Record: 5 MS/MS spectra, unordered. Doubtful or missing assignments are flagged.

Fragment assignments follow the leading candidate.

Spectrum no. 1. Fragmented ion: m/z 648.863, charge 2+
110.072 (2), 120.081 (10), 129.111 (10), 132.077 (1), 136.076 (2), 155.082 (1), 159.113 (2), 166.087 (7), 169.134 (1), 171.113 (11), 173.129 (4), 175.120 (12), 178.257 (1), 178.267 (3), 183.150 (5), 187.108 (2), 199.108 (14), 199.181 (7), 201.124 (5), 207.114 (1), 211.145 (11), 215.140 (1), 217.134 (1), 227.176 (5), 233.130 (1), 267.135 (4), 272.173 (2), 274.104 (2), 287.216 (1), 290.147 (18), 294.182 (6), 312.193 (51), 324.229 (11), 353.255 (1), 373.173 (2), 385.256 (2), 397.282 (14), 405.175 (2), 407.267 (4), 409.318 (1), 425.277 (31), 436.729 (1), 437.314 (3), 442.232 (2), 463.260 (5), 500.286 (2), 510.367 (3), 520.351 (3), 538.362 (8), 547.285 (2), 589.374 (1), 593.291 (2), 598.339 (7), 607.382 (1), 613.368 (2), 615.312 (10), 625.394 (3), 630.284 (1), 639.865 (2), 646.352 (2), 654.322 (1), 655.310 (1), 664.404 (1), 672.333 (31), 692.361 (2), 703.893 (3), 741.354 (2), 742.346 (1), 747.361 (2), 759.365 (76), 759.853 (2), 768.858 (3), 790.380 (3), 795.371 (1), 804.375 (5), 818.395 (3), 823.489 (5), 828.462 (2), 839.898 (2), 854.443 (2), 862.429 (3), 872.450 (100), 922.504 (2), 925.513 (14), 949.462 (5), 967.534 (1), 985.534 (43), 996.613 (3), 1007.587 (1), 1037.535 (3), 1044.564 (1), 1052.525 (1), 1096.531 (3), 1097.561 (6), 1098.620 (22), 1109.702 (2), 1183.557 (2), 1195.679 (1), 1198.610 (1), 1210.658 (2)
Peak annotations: y_1 at 175.120; y_2 at 290.147; y_3 at 405.175; y_5 at 615.312; y_6 at 672.333; y_7 at 759.365; y_8 at 872.450; y_8++ at 436.729; y_9 at 985.534; y_10 at 1098.620; y_11 at 1195.679; y_11++ at 598.339; b_2 at 199.108; b_3 at 312.193; b_4 at 425.277; b_5 at 538.362; b_6 at 625.394; b_10 at 1007.587; y_6-H2O at 654.322; y_6-NH3 at 655.310; y_7-H2O at 741.354; y_7-NH3 at 742.346; y_8-H2O at 854.443; b_3-H2O at 294.182; b_4-H2O at 407.267; b_5-H2O at 520.351; b_6-H2O at 607.382; b_7-H2O at 664.404; a_2 at 171.113; a_4 at 397.282; a_5 at 510.367; precursor-H2O++ at 639.865; int GP at 155.082; int IS-CO at 173.129; int PL-CO at 183.150; int LI-CO at 199.181; int IS at 201.124; int PL at 211.145; int LI at 227.176; int PLI at 324.229; int PLII at 437.314
Match: TPLIISGPLDDR
ID confidence: confident, 99%
Alternatives: none
PTMs: none
Chemical formula: C57H97N15O19
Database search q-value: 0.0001

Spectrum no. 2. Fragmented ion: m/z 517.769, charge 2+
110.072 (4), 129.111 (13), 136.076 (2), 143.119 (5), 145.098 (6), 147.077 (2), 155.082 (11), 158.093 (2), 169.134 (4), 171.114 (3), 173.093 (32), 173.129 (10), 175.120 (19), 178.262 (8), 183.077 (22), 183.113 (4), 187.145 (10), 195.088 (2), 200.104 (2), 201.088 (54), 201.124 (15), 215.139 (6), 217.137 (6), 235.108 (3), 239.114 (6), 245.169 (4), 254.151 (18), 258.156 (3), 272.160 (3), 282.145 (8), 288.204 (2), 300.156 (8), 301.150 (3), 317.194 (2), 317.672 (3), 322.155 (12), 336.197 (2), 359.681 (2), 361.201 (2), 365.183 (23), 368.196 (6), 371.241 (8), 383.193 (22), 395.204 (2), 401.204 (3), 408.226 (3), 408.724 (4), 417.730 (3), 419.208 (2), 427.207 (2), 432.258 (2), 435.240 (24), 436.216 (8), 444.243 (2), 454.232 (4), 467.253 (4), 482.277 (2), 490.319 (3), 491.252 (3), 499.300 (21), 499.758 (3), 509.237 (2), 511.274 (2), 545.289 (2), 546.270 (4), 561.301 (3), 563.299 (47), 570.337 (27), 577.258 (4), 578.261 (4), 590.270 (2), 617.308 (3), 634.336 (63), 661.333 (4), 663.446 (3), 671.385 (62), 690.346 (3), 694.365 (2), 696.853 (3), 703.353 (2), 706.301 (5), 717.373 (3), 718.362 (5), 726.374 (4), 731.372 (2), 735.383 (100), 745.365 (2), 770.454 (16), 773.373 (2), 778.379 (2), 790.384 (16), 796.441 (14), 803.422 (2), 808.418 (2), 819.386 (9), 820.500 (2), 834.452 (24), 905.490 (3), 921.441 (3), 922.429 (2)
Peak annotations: y_1 at 175.120; y_2 at 322.155; y_3 at 435.240; y_4 at 563.299; y_5 at 634.336; y_5++ at 317.672; y_6 at 735.383; y_6++ at 368.196; y_7 at 834.452; y_7++ at 417.730; y_8 at 905.490; b_2 at 201.088; b_3 at 300.156; b_4 at 401.204; y_1-NH3 at 158.093; y_2-CH4SO at 258.156; y_3-CH4SO at 371.241; y_4-CH4SO at 499.300; y_4-H2O at 545.289; y_4-NH3 at 546.270; y_5-CH4SO at 570.337; y_5-NH3 at 617.308; y_6-CH4SO at 671.385; y_6-H2O at 717.373; y_6-NH3 at 718.362; y_6-CH4SO++ at 336.197; y_6-NH3++ at 359.681; y_7-CH4SO at 770.454; y_7-H2O++ at 408.724; y_8-H2O++ at 444.243; b_2-H2O at 183.077; b_3-H2O at 282.145; b_4-H2O at 383.193; b_5-H2O at 454.232; a_2 at 173.093; a_3 at 272.160; int AV-CO at 143.119; int AV at 171.114; int VT-CO at 173.129; int VT-H2O at 183.113; int AQ at 200.104; int VT at 201.124; int TAQ at 301.150
Match: EAVTAQLM[Oxidation]R
ID confidence: confident, 99%
Alternatives: none
PTMs: oxidation on M8
Chemical formula: C42H75N13O15S
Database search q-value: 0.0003
Looks chimeric with: IMSLYHDR, 2+, precursor 517.76. Ions: y_3 at 427.207; y_4 at 590.270; y_5 at 703.353; y_6 at 790.384

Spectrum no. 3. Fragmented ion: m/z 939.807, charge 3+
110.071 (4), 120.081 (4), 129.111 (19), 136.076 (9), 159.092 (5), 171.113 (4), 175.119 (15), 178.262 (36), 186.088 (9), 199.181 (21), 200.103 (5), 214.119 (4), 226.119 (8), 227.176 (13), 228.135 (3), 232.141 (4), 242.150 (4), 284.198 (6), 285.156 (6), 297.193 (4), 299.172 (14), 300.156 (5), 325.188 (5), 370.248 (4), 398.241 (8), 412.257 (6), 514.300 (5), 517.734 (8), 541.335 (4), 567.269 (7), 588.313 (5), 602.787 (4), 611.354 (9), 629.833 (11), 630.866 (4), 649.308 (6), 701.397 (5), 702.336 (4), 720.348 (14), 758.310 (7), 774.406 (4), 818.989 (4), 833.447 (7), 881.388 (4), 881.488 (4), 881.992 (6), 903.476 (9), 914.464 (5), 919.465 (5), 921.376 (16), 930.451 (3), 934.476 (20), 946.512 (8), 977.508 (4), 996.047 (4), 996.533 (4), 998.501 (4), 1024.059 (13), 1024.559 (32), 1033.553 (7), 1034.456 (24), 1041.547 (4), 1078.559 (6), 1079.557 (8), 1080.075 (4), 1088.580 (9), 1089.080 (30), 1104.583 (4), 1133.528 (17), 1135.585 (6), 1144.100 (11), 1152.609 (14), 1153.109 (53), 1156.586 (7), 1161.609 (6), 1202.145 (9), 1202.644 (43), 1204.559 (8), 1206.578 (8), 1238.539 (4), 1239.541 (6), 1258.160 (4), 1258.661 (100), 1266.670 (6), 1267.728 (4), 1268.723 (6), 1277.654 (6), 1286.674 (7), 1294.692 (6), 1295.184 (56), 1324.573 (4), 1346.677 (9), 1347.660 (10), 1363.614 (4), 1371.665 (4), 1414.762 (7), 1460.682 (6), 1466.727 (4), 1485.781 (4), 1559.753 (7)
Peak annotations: y_1 at 175.119; y_2 at 232.141; y_6 at 649.308; y_7 at 720.348; y_9 at 934.476; y_10 at 1033.553; y_11 at 1104.583; y_12 at 1161.609; y_13 at 1258.661; y_13++ at 629.833; y_15 at 1414.762; y_16 at 1485.781; b_6 at 758.310; b_7 at 921.376; b_8 at 1034.456; b_8++ at 517.734; b_9 at 1133.528; b_9++ at 567.269; b_10 at 1204.559; b_10++ at 602.787; b_12++ at 702.336; b_13 at 1460.682; b_14 at 1559.753; b_22++ at 1135.585; int PGA at 226.119; int AGV at 228.135; int IVA at 284.198; int VAQ at 299.172; int AGVP at 325.188; int IVAQ at 412.257; imm. H at 110.071; imm. Y at 136.076
Match: YHEQEAYIVAQAGVPGAVTIATNMAGR
ID confidence: confident, 99%
Alternatives: none
PTMs: none
Chemical formula: C123H193N35O39S
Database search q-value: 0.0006

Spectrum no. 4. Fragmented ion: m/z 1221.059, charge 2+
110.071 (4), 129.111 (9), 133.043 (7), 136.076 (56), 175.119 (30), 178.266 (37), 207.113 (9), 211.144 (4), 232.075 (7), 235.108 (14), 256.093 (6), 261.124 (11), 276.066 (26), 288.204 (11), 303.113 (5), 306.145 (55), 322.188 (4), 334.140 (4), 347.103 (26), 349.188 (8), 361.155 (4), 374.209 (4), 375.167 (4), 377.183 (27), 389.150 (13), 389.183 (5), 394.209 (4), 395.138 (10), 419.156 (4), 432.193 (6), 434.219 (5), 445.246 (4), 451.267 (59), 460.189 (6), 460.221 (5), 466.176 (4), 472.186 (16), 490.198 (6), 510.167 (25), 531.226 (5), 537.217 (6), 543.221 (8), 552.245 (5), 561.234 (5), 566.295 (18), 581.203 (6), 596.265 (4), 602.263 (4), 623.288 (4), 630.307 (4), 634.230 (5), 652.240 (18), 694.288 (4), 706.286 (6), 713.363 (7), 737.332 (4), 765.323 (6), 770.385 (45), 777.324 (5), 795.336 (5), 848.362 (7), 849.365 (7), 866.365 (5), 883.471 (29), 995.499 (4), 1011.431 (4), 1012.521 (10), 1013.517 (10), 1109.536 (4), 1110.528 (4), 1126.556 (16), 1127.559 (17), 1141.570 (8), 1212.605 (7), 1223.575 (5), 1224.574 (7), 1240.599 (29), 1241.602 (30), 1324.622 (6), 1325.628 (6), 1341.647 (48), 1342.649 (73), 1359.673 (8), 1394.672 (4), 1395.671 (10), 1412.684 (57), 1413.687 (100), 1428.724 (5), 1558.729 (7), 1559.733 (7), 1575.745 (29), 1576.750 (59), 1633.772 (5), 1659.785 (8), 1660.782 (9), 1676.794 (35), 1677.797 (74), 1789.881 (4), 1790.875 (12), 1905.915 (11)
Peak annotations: y_1 at 175.119; y_2 at 288.204; y_3 at 451.267; y_4 at 566.295; y_5 at 713.363; y_6 at 770.385; y_7 at 883.471; y_8 at 1012.521; y_9 at 1126.556; y_10 at 1240.599; y_11 at 1341.647; y_12 at 1412.684; y_13 at 1575.745; y_14 at 1676.794; y_15 at 1789.881; b_3 at 306.145; b_4 at 377.183; b_5 at 537.217; b_6 at 652.240; b_7 at 765.323; b_8 at 866.365; y_9-NH3 at 1109.536; y_10-NH3 at 1223.575; y_11-NH3 at 1324.622; y_12-H2O at 1394.672; y_13-NH3 at 1558.729; b_6-H2O at 634.230; b_8-H2O at 848.362; b_9-H2O at 1011.431; a_4 at 349.188; a_7 at 737.332; int AY-CO at 207.113; int AC[Carbamidomethyl] at 232.075; int AY at 235.108; int C[Carbamidomethyl]D at 276.066; int AC[Carbamidomethyl]D at 347.103; int C[Carbamidomethyl]DI at 389.150; int YAC[Carbamidomethyl] at 395.138; int AC[Carbamidomethyl]DI at 460.189; int AYAC[Carbamidomethyl] at 466.176; int C[Carbamidomethyl]DIT at 490.198; int YAC[Carbamidomethyl]D at 510.167; imm. C(cam) at 133.043; imm. Y at 136.076; b_8-H2O 13C at 849.365; y_8 13C at 1013.517; y_9 13C at 1127.559; y_10-NH3 13C at 1224.574; y_10 13C at 1241.602; y_11-NH3 13C at 1325.628; y_11 13C at 1342.649; y_13-NH3 13C at 1559.733
Match: AAYAC[Carbamidomethyl]DITYATNNELGFDYLR
ID confidence: confident, 99%
Alternatives: none
PTMs: carbamidomethylation on C5
Chemical formula: C108H157N27O36S
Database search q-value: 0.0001

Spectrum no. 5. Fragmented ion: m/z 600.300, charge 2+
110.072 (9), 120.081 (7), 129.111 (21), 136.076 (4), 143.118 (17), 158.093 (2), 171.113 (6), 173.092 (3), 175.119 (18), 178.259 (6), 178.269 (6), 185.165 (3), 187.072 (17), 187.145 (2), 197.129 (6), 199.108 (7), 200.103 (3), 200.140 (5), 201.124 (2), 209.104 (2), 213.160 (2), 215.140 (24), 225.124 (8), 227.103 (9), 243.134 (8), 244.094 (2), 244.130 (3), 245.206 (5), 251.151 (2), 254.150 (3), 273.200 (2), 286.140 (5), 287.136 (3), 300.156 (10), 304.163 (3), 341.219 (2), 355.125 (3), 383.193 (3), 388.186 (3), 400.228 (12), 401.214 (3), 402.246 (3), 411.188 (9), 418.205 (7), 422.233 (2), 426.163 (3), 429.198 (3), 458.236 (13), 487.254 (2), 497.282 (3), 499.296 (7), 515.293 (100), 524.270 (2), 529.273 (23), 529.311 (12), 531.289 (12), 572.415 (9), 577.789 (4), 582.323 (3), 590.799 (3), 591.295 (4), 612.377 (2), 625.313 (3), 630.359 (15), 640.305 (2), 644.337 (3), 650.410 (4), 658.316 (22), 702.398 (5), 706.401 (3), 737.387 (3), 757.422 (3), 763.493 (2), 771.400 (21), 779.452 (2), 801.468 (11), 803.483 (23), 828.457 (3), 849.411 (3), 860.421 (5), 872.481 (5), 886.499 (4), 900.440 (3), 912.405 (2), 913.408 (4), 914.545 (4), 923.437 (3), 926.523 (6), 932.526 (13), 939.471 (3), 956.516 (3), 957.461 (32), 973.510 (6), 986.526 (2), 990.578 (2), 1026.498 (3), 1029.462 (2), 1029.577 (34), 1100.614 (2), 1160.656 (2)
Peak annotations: y_1 at 175.119; y_2 at 304.163; y_3 at 401.214; y_4 at 458.236; y_5 at 529.273; y_6 at 658.316; y_7 at 771.400; y_8 at 900.440; y_9 at 957.461; b_2 at 243.134; b_3 at 300.156; b_4 at 429.198; y_1-NH3 at 158.093; y_2-NH3 at 287.136; y_6-H2O at 640.305; b_2-H2O at 225.124; b_4-H2O at 411.188; b_5-H2O at 524.270; a_2 at 215.140; precursor-H2O++ at 591.295
Match: ELGELEAGPER
ID confidence: possible, 50%
Alternatives: ELGEIEAGPER (possible, 50%)
These differ only by I and L, which have the same mass.

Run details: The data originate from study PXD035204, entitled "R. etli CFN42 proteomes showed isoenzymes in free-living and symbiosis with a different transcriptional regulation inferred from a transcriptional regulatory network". Source species: Rhizobium etli CFN 42. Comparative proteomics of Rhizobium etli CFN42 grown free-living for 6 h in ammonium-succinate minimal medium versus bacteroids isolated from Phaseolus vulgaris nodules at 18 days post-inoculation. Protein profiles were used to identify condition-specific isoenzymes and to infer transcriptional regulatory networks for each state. Sample details: strain: CFN42; material: free-living cells; setting: free-living culture; time: 6 h growth; medium: minimal medium with ammonium chloride and succinate. Protease for the digest: trypsin. Acquisition details: instrument LTQ, fragmentation HCD.